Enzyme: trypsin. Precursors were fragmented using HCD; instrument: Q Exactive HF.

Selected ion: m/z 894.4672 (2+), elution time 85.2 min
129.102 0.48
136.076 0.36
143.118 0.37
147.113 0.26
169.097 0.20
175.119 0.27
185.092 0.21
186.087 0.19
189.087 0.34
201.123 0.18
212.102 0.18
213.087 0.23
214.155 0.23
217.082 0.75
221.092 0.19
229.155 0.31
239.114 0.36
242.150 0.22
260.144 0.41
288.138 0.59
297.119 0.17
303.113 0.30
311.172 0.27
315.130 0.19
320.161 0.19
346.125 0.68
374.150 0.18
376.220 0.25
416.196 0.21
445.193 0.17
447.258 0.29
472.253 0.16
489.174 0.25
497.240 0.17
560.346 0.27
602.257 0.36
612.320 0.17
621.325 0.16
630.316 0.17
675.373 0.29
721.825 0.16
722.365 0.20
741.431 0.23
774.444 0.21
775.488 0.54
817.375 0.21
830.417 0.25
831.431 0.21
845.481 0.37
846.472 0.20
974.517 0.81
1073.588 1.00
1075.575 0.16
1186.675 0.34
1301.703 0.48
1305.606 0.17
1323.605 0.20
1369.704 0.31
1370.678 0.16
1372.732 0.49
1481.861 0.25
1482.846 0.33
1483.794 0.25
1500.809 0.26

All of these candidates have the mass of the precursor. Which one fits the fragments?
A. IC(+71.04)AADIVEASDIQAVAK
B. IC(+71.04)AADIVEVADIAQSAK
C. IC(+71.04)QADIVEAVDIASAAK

C

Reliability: 99%
Fragment assignments:
  129.102 y1-H2O
  147.113 y1
  201.123 y2-NH3
  260.144 a2
  288.138 b2
  315.130 QAD internal
  374.150 C(+71.04)QA internal
  376.220 y4
  416.196 b3
  447.258 y5
  489.174 C(+71.04)QAD internal
  560.346 y6
  602.257 b5
  675.373 y7
  774.444 y8
  845.481 y9
  974.517 y10
  1073.588 y11
  1186.675 y12
  1301.703 y13
  1372.732 y14
  1500.809 y15